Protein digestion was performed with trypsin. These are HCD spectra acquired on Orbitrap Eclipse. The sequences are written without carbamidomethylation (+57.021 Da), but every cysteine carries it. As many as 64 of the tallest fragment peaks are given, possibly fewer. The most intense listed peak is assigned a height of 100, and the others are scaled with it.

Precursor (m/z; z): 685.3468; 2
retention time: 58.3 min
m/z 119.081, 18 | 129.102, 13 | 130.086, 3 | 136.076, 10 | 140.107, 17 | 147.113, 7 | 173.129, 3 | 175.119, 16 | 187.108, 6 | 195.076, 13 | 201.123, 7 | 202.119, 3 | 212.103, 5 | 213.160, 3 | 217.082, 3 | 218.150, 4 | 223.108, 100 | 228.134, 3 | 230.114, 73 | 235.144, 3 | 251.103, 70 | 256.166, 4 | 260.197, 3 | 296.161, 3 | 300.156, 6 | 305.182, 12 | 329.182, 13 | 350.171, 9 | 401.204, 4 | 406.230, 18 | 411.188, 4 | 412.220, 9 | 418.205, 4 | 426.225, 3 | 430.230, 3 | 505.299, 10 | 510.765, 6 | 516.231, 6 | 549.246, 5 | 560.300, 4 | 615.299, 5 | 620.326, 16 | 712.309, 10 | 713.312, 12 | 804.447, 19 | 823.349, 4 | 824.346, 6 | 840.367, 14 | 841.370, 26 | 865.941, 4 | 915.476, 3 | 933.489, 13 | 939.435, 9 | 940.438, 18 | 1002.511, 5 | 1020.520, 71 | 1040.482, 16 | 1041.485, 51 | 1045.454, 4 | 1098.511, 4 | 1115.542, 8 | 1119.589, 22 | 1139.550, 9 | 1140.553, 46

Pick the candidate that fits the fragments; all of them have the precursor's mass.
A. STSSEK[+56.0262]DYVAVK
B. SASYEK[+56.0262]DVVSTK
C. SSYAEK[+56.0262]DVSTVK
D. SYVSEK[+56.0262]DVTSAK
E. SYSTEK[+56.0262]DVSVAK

D. Matched b and y ions by option: 1 for A, 1 for B, 1 for C, 14 for D and 5 for E.

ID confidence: 90%
Ions assigned: [(147.113, "y1"), (218.150, "y2"), (305.182, "y3"), (406.230, "y4"), (505.299, "y5"), (620.326, "y6"), (804.447, "y7"), (933.489, "y8"), (1020.520, "y9"), (510.765, "y9++"), (1119.589, "y10"), (560.300, "y10++"), (251.103, "b2"), (350.171, "b3"), (129.102, "y1-H2O"), (130.086, "y1-NH3"), (201.123, "y2-NH3"), (915.476, "y8-H2O"), (1002.511, "y9-H2O"), (223.108, "a2"), (187.108, "internal VS"), (217.082, "internal SE"), (300.156, "internal K[+56.0262]D"), (401.204, "internal SEK[+56.0262]"), (516.231, "internal SEK[+56.0262]D"), (136.076, "Imm-Y")]